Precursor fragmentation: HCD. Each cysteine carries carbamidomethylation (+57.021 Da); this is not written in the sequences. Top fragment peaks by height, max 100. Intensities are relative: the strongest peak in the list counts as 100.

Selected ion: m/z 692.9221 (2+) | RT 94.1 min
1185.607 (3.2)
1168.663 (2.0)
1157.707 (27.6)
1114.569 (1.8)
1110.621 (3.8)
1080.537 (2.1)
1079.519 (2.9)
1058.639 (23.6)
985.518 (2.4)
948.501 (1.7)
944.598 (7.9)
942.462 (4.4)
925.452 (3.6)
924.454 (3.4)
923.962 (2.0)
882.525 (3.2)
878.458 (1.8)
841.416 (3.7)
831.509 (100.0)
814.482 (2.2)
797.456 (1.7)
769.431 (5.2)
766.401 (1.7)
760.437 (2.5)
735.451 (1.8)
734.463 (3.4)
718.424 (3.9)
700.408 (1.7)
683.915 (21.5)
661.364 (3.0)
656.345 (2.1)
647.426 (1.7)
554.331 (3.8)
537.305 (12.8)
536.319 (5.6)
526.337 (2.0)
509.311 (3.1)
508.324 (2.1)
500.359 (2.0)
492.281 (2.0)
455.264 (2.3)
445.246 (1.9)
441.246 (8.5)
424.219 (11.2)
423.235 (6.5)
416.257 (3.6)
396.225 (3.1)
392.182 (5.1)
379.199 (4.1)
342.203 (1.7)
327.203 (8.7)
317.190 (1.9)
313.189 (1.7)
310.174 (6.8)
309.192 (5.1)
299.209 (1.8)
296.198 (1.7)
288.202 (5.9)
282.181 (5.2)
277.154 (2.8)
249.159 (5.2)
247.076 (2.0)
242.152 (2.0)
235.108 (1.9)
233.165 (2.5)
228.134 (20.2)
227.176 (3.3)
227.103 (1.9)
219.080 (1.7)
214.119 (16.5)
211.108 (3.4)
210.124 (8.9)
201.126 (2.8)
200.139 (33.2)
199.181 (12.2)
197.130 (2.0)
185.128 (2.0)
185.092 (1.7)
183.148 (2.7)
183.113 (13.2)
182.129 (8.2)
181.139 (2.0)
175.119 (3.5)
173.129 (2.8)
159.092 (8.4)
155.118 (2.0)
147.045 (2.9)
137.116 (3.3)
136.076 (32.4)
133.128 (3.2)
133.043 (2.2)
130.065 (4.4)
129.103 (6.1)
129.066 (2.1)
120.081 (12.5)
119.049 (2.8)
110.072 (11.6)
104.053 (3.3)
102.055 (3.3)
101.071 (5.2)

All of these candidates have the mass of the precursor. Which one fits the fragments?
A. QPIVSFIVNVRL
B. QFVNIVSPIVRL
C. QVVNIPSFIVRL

It is C, QVVNIPSFIVRL.

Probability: 99%
Identified fragments: 101.071 a1; 120.081 F immonium; 185.092 internal-PS; 200.139 a2; 210.124 b2-H2O; 211.108 b2-NH3; 214.119 internal-VN; 228.134 b2; 235.108 internal-SF; 288.202 y2; 299.209 a3; 309.192 b3-H2O; 310.174 b3-NH3; 313.189 internal-VVN; 327.203 b3; 416.257 y7++; 423.235 b4-H2O; 424.219 b4-NH3; 441.246 b4; 445.246 internal-IPSF; 500.359 y4; 526.337 a5; 536.319 b5-H2O; 537.305 b5-NH3; 554.331 b5; 647.426 y5; 683.915 precursor-H2O++; 734.463 y6; 814.482 y7-NH3; 831.509 y7; 944.598 y8; 1058.639 y9; 1157.707 y10